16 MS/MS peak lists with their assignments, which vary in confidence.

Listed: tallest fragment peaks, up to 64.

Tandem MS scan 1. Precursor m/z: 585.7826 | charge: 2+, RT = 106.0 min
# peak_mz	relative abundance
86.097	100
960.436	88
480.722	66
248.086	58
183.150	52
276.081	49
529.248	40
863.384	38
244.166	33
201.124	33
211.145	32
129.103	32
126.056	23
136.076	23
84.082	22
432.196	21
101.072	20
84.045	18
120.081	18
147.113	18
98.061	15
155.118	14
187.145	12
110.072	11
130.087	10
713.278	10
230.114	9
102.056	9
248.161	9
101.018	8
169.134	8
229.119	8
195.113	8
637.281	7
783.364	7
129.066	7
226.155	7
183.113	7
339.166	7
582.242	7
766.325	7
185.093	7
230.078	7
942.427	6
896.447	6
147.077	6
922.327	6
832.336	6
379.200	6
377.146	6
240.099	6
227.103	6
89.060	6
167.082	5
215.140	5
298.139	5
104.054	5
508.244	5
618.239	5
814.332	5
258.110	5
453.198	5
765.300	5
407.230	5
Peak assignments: y1 +K = 147.113, y2 +T = 248.161, y3 +M = 379.200, y4 +E = 508.244, y5 +E = 637.281, y6 +E = 766.325, y7 +P = 863.384, y7++ = 432.196, y8 +P = 960.436, y8++ = 480.722, y9++ +P = 529.248, b2 +LP = 211.145, y1-H2O = 129.103, y1-NH3 = 130.087, y8-H2O = 942.427, a2 = 183.150, int PP = 195.113, int PE = 227.103, int PPEE = 453.198, int PPEEE = 582.242, int PPEEEM = 713.278, imm. E-H2O = 84.045, imm. K-NH3 = 84.082, imm. L/I = 86.097, imm. E = 102.056, imm. M = 104.054
Likeliest peptide: LPPPEEEMTK
Confidence in the match: fairly high
PTMs: none
Calculated monoisotopic mass: 1169.5638 Da

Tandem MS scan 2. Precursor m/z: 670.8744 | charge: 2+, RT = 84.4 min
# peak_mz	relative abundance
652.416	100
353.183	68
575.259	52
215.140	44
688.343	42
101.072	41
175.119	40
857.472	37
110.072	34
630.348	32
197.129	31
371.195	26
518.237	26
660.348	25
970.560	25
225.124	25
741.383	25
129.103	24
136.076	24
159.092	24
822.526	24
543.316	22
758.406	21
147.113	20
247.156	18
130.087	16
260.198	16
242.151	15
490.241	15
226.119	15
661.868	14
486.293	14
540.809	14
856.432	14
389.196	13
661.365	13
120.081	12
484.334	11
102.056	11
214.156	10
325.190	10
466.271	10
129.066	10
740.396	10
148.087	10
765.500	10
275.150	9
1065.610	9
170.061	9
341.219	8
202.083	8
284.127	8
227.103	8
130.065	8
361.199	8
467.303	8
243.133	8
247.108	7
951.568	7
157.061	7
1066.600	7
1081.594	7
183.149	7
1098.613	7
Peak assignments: y1 +K = 147.113, y2 +L = 260.198, y4 +PE = 486.293, y5 +G = 543.316, y6 +S = 630.348, y7 +Q = 758.406, y8 +V = 857.472, y9 +L = 970.560, y10 +Q = 1098.613, b2 +Q[+0.9840]I = 243.133, b3 +Q = 371.195, y1-H2O = 129.103, y1-NH3 = 130.087, y7-H2O = 740.396, y7-NH3 = 741.383, y10-NH3 = 1081.594, y10-H2O++ = 540.809, b2-H2O = 225.124, b3-H2O = 353.183, b4-H2O = 466.271, a1 = 102.056, a2 = 215.140, p-H2O++ = 661.868, int GPE = 284.127, int QLV = 341.219, imm. Q = 101.072
Likeliest peptide: Q[+0.9840]IQLVQSGPELK
Confidence in the match: high
PTMs: deamidation on Q1
Calculated monoisotopic mass: 1339.7347 Da

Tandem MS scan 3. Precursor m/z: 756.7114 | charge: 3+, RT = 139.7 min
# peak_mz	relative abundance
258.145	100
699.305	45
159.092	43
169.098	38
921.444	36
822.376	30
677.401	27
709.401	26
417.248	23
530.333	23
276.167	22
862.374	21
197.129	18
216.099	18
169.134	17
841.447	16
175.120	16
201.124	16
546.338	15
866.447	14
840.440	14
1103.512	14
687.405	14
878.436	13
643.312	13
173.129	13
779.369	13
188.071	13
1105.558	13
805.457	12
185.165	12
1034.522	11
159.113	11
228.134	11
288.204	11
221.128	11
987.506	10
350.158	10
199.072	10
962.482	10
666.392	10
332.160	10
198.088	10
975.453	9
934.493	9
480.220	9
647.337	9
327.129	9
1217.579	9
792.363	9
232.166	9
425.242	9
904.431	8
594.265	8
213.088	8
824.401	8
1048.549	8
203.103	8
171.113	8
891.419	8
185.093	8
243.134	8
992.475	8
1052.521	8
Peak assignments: y1 +R = 175.120, y2 +T = 276.167, y7 = 699.305, y7++ = 350.158, y8 +Y = 862.374, y9 +I = 975.453, y11 +GA = 1103.512, y19++ = 992.475, b8 = 866.447, b9 +W = 1052.521, b12++ +IGA = 647.337, y4-NH3++ = 216.099, b9-H2O = 1034.522, imm. W = 159.092
Likeliest peptide: QRPGQGLEWIGAIYPGD[-18.0106]GDTR
Confidence in the match: very low
Alternative assignments: QRPGQGLEWIGAIYPGDGD[-18.0106]TR - very low
The fragments leave the site open.

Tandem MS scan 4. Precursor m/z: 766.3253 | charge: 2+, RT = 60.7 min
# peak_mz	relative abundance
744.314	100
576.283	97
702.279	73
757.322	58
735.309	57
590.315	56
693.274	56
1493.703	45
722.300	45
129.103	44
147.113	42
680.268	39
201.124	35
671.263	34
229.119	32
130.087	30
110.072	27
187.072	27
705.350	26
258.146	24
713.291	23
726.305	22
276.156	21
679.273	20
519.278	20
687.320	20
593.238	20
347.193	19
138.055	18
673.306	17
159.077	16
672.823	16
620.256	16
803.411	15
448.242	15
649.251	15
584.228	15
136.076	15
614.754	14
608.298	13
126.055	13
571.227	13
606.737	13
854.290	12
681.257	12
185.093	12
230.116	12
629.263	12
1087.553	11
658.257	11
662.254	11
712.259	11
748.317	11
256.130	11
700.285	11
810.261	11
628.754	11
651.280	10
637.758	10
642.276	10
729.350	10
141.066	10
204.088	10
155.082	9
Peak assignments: y1 +K = 147.113, y2 +E = 276.156, y3 +A = 347.193, y4 +T = 448.242, y5 +A = 519.278, y6 +A = 590.315, b2 +GE = 187.072, y1-H2O = 129.103, y1-NH3 = 130.087, y2-H2O = 258.146, a2 = 159.077, p-H2O++ = 757.322
Likeliest peptide: GETTTEAVDAATAEK with a calcium ion in place of two protons (+37.947 Da) (unlocalised)
Confidence in the match: fairly high
Taxon: Streptococcus sp.

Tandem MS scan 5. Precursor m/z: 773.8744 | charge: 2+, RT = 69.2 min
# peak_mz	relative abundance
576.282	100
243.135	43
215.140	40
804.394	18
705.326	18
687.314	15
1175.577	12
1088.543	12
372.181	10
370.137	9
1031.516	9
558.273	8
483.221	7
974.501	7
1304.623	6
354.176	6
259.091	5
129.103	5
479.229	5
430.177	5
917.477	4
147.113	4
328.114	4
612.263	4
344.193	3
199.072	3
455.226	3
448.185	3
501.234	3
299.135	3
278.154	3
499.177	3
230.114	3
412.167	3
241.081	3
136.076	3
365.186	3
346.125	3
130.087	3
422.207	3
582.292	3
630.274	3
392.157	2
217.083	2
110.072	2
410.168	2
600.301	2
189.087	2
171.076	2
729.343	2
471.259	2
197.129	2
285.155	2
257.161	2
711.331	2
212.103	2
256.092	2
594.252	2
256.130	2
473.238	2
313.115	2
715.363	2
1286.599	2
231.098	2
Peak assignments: y1 +K = 147.113, y2 +M = 278.154, y3 +S = 365.186, y4 +G = 422.207, y5 +G = 479.229, y6 +P = 576.282, y7 +Q[+0.9840] = 705.326, y8 +V = 804.394, y9 +L = 917.477, y10 +G = 974.501, y11 +G = 1031.516, y12 +G = 1088.543, y13 +S = 1175.577, y14 +E = 1304.623, b2 +LE = 243.135, b3 +E = 372.181, b7 = 630.274, y1-H2O = 129.103, y1-NH3 = 130.087, y6-H2O = 558.273, y7-H2O = 687.314, y14-H2O = 1286.599, b7-H2O = 612.263, a2 = 215.140, int ES-CO = 189.087, int ES-H2O = 199.072, int PGG = 212.103, int ES = 217.083, int EE-CO = 231.098, int EE-H2O = 241.081, int EE = 259.091, int GGGL = 285.155, int PGGS = 299.135, int EES-H2O = 328.114, int EES = 346.125, int PGGSM = 430.177
Likeliest peptide: LEESGGGLVQ[+0.9840]PGGSMK
Confidence in the match: fairly high
PTMs: deamidation on Q10
Calculated monoisotopic mass: 1545.7345 Da

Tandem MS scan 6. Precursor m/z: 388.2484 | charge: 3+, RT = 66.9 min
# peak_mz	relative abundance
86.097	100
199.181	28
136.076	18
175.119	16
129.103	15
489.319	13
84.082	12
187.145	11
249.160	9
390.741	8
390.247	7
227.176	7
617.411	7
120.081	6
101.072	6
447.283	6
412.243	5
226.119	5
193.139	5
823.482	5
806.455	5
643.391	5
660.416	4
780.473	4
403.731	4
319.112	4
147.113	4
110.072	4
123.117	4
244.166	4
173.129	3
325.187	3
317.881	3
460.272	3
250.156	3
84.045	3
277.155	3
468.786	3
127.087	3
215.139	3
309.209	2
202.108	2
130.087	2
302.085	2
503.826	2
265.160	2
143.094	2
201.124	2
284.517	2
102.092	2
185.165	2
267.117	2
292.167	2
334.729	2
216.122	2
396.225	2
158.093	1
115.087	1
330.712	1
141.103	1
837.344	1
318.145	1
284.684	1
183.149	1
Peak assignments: y1 +R = 175.119, y3 +SK = 390.247, y4 +V = 489.319, y5 +K[+43.0058] = 660.416, y5++ = 330.712, y6 +Y = 823.482, y6++ = 412.243, y7++ +I = 468.786, b2 +LL = 227.176, y1-NH3 = 158.093, y5-NH3 = 643.391, y6-NH3 = 806.455, y6-NH3++ = 403.731, y7-NH3++ = 460.272, a2 = 199.181, int IY-CO = 249.160, int IY = 277.155, imm. K-NH3 = 84.082, imm. L/I = 86.097, imm. Y = 136.076
Likeliest peptide: LLIYK[+43.0058]VSKR
Confidence in the match: fairly high
PTMs: carbamylation on K5
Calculated monoisotopic mass: 1161.7234 Da

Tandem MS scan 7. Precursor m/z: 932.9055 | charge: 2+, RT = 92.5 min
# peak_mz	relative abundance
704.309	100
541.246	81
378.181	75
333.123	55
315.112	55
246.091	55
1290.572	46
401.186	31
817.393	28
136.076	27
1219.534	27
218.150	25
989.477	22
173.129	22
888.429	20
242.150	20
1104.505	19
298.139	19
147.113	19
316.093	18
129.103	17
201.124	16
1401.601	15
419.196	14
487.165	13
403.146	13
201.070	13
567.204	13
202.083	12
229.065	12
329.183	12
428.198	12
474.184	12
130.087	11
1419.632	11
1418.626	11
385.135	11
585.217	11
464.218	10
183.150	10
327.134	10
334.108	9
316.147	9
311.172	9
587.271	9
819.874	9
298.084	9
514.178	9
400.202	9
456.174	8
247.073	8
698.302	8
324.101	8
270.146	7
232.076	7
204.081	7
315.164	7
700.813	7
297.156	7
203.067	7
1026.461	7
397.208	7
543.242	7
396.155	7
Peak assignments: y1 +K = 147.113, y2 +A = 218.150, y3 +C[+57.0215] = 378.181, y4 +Y = 541.246, y5 +Y = 704.309, y6 +I = 817.393, y7 +A = 888.429, y8 +T = 989.477, y9 +D = 1104.505, y10 +D = 1219.534, y11 +A = 1290.572, b2 +MN = 246.091, b3 +S = 333.123, y1-H2O = 129.103, y1-NH3 = 130.087, y2-NH3 = 201.124, y12-H2O = 1401.601, b2-NH3 = 229.065, b3-H2O = 315.112, b4-H2O = 428.198, int NS = 202.083, int C[+57.0215]A-CO = 204.081, int C[+57.0215]A = 232.076, int YC[+57.0215] = 324.101, int YY = 327.134, int ADDT = 403.146, int YYC[+57.0215] = 487.165, imm. Y = 136.076
Likeliest peptide: MNSLQ[+0.9840]ADDTAIYYC[+57.0215]AK
Confidence in the match: fairly high
Alternative assignments: MNSLQADDTAIYYC[+57.0215]AK isolated at M+1 - very low
PTMs: deamidation on Q5 and carbamidomethylation on C14
Calculated monoisotopic mass: 1863.8019 Da

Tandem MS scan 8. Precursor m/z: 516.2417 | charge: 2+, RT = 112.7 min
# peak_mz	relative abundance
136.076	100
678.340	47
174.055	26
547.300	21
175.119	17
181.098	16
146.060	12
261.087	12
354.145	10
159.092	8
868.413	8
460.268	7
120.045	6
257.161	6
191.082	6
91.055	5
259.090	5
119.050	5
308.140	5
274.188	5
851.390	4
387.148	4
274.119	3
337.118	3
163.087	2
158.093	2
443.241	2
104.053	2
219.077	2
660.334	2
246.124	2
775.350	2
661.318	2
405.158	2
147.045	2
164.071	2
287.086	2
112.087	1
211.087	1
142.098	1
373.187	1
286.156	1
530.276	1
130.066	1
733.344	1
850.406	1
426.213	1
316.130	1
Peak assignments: y1 +R = 175.119, y2 +V = 274.188, y3 +W = 460.268, y4 +S = 547.300, y5 +M = 678.340, y6 +W[+3.9949] = 868.413, b2 +YW[+3.9949] = 354.145, y1-NH3 = 158.093, y2-NH3 = 257.161, y3-NH3 = 443.241, y4-NH3 = 530.276, y5-H2O = 660.334, y5-NH3 = 661.318, y6-H2O = 850.406, y6-NH3 = 851.390, int SW-CO = 246.124, int SW = 274.119, int WV = 286.156, int SWV = 373.187, int MSW-H2O = 387.148, int MSW = 405.158, imm. M = 104.053, imm. R-NH3 = 112.087, imm. Y = 136.076, imm. W = 159.092
Likeliest peptide: YW[+3.9949]MSWVR
Confidence in the match: fairly high
PTMs: oxidation to kynurenine on W2
Calculated monoisotopic mass: 1030.4695 Da
Taxon: Homo sapiens

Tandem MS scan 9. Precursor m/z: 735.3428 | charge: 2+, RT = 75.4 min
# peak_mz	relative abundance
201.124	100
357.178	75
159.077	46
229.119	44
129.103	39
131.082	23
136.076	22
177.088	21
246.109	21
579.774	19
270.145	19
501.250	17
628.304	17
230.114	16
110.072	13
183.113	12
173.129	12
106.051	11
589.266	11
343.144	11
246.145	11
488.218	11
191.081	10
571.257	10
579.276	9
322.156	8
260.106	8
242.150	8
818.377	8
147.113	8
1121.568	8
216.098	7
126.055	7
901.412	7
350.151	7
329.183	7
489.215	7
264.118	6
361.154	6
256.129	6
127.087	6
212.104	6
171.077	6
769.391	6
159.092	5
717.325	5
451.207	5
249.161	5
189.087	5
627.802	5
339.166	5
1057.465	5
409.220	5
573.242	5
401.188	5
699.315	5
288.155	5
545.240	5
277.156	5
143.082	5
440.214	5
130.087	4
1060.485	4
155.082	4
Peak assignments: y1 +S = 106.051, y2 +A = 177.088, y3 +S = 264.118, b2 +DI = 229.119, b3 +Q = 357.178, b4 +M = 488.218, b5 +T = 589.266, b6 +Q = 717.325, b7 +T = 818.377, y2-H2O = 159.077, y3-H2O = 246.109, b3-H2O = 339.166, b5-H2O = 571.257, b6-H2O = 699.315, b8-H2O = 901.412, a2 = 201.124, a3 = 329.183, int TS-H2O = 171.077, int TS = 189.087, int TQ-H2O = 212.104, int TQ = 230.114, int IQ = 242.150, int QM = 260.106, int SSL-H2O = 270.145, int SSL = 288.155, int QMT-H2O = 343.144, int QMT = 361.154, int QMTQ = 489.215
Likeliest peptide: DIQMTQTTSSLSAS
Confidence in the match: high
PTMs: none
Calculated monoisotopic mass: 1468.6715 Da

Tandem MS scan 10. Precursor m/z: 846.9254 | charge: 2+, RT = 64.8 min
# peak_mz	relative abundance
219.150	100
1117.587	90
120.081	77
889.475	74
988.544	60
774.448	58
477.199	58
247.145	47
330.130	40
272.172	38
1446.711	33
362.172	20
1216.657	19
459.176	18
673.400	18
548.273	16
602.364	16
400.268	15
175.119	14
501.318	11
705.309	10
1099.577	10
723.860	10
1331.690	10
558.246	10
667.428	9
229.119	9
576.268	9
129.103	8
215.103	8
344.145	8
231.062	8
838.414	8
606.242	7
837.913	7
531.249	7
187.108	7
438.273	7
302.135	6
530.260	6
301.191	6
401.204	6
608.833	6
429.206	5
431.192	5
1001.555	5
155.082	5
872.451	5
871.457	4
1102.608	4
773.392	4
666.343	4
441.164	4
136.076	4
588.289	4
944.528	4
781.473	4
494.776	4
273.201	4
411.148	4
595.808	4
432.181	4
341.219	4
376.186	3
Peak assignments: -
Likeliest peptide: no reliable match

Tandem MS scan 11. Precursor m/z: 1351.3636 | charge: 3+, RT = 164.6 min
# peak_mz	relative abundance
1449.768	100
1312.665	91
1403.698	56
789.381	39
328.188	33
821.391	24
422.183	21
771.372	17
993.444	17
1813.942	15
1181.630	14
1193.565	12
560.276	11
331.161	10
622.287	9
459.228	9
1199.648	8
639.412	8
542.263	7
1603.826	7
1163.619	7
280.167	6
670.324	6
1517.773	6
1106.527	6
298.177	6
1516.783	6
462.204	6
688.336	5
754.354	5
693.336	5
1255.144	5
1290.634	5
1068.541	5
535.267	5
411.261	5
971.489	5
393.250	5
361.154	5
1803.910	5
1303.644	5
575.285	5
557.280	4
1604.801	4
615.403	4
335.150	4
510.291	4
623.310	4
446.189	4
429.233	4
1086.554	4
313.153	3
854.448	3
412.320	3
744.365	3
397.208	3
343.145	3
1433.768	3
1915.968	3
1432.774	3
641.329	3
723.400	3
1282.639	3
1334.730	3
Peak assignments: y2 +C[+57.0215]R = 335.150, y3 +S = 422.183, y4 +I = 535.267, y6 +AS = 693.336, y7 +Q = 821.391, y9 +GD = 993.444, y10 +L = 1106.527, y11 +S = 1193.565, y36+++ = 1312.665
Likeliest peptide: LLVLMFWIPASSSDVLM[+15.9949]TQTPLSLPVSLGDQASISC[+57.0215]R isolated at M+3
Confidence in the match: very low
Alternative assignments: LLVLM[+15.9949]FWIPASSSDVLMTQTPLSLPVSLGDQASISC[+57.0215]R isolated at M+3 - very low; LLVLMFWIPASSSDVLM[+15.9949]TQ[+0.9840]TPLSLPVSLGDQASISC[+57.0215]R isolated at M+2 - very low; LLVLMFWIPASSSDVLMTQTP[+15.9949]LSLPVSLGDQASISC[+57.0215]R isolated at M+3 - very low

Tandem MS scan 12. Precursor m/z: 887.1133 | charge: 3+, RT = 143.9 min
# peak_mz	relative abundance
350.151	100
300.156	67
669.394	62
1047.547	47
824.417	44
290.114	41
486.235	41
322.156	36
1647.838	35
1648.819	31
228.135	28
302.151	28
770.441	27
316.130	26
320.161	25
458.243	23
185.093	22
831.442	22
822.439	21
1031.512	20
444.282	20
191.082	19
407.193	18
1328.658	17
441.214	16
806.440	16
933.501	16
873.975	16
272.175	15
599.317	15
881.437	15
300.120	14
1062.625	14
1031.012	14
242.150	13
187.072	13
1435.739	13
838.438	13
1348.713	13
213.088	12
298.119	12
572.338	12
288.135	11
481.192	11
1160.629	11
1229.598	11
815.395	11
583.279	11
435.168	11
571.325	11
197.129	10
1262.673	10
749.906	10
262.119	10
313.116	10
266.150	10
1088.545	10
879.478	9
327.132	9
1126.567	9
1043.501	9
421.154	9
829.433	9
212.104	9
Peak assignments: y5 = 572.338, y6 +P = 669.394, y7 +T = 770.441, y8 +Y = 933.501, y9 +N = 1047.547, y10 +I = 1160.629, y12 +ST = 1348.713, y13 +S = 1435.739, y15 +PD = 1647.838, y15++ = 824.417, y16++ +N = 881.437, y19++ +GEI = 1031.012, b3 +GLE = 300.156, b4 +W = 486.235, b5 +I = 599.317, y8-H2O++ = 458.243, a5 = 571.325, int PDS = 300.120, int NPD = 327.132, y19++ M+1 = 1031.512
Likeliest peptide: GLEWIGEINPDSSTINYTPSLKD[-18.0106]K
Confidence in the match: low
Alternative assignments: GLEWIGEINPDSSTINYTPS[-18.0106]LKDK - low
The fragments leave the site open.

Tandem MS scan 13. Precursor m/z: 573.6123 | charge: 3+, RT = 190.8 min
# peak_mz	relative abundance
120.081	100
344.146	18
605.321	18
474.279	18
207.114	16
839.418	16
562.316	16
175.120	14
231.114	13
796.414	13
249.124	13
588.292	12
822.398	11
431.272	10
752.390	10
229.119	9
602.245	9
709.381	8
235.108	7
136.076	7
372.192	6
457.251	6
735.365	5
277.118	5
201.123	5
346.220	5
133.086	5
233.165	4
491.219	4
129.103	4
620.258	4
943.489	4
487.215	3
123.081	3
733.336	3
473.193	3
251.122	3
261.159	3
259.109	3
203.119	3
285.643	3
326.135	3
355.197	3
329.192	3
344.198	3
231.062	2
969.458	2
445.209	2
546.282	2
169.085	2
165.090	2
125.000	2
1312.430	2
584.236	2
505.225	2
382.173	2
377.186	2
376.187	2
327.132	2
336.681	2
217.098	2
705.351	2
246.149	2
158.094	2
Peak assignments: y1 +R = 175.120, y2 +K[+43.0058] = 346.220, y3 +Q = 474.279, y4 +M = 605.321, y5 +F = 752.390, y6 +S = 839.418, b2 +EF = 277.118, b4 +LD = 505.225, b5 +D = 620.258, b6 +L = 733.336, y1-NH3 = 158.094, y2-NH3 = 329.192, y3-NH3 = 457.251, y4-NH3 = 588.292, y5-NH3 = 735.365, y6-NH3 = 822.398, y7-NH3 = 969.458, b2-H2O = 259.109, b3-H2O = 372.192, b4-H2O = 487.215, b5-H2O = 602.245, a2 = 249.124, a6 = 705.351, int LD-CO = 201.123, int FS-CO = 207.114, int FS-H2O = 217.098, int LD = 229.119, int DD = 231.062, int FL-CO = 233.165, int FS = 235.108, int FL = 261.159, int LDD = 344.146, int FLD = 376.187, imm. F = 120.081
Likeliest peptide: EFLDDLFSFMQK[+43.0058]R
Confidence in the match: fairly high
PTMs: carbamylation on K12
Calculated monoisotopic mass: 1717.8134 Da

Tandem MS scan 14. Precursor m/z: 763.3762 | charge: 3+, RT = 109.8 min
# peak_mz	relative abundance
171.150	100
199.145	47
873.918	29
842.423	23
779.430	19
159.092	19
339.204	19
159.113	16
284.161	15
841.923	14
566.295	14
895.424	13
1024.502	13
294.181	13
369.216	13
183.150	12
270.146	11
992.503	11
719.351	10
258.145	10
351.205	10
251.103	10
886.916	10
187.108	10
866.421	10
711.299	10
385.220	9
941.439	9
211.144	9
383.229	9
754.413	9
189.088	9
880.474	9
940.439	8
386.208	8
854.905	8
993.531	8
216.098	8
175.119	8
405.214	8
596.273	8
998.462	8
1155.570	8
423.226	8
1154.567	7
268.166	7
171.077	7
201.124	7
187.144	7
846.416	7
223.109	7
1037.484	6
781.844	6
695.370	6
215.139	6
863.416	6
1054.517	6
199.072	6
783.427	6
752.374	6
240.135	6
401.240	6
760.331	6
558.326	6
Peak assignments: y2 +FK = 294.181, y3 +E = 423.226, y6 +SGK = 695.370, y7 +M[+15.9949] = 842.423, b2 +VV = 199.145, y3-H2O = 405.214, y12-H2O++ = 760.331, b3-H2O = 268.166, b4-H2O = 369.216, a2 = 171.150, int VSTL = 401.240, imm. W = 159.092
Likeliest peptide: VVSTLHIQ[+0.9840]HQDWM[+15.9949]SGKEFK isolated at M+1
Confidence in the match: very low
Alternative assignments: VVSTLHIQHQ[+0.9840]DWM[+15.9949]SGKEFK isolated at M+1 - very low

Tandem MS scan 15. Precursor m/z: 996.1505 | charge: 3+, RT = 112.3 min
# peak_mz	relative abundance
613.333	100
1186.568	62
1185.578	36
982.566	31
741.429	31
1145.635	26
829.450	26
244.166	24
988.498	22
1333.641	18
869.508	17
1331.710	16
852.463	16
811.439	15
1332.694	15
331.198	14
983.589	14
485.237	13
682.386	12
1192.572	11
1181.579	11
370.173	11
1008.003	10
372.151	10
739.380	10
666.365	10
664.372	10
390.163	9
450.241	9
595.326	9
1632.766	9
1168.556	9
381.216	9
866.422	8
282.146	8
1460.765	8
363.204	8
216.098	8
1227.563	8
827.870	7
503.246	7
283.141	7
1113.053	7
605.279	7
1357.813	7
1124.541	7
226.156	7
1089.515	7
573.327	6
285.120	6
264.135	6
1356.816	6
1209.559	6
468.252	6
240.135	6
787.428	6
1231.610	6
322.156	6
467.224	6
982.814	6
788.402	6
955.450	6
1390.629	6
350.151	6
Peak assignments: -
Likeliest peptide: unidentified

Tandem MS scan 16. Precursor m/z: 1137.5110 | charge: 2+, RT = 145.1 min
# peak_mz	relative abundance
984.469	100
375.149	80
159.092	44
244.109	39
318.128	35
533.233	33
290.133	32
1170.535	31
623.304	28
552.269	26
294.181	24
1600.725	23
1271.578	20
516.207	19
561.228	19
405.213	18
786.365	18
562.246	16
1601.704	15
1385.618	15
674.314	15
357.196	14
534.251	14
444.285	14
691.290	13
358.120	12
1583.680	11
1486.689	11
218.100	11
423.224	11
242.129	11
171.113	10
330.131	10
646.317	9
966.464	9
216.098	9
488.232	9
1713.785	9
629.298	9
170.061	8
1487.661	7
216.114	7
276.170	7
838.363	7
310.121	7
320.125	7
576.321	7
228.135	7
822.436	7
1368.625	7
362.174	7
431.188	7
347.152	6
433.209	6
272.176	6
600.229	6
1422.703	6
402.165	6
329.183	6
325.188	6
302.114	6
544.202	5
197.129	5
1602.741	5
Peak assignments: y2 +FK = 294.181, y3 +E = 423.224, y4 +E = 552.269, y5 +A = 623.304, y8 +P[+15.9949]TF = 984.469, y10 +GE = 1170.535, y11 +T = 1271.578, y12 +N = 1385.618, y14 +NT = 1600.725, y15 +I = 1713.785, b2 +WM = 318.128, b3 +G = 375.149, b4 +W = 561.228, b5 +I = 674.314, y2-H2O = 276.170, y3-H2O = 405.213, y8-H2O = 966.464, y14-NH3 = 1583.680, a2 = 290.133, a3 = 347.152, a4 = 533.233, a5 = 646.317, int NT = 216.098, int GW-CO = 216.114, int IN = 228.135, int GW = 244.109, int INT = 329.183, int AEE = 330.131, int GWI = 357.196, int P[+15.9949]TF = 362.174, int NTGE = 402.165, int NTNT = 431.188, int P[+15.9949]TFA = 433.209, int MGWI = 488.232, int P[+15.9949]TFAEE = 691.290, imm. W = 159.092
Likeliest peptide: WMGWINTNTGEP[+15.9949]TFAEEFK
Confidence in the match: low

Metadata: The sample was digested using trypsin. Instrument: Q Exactive HF; fragmentation: HCD.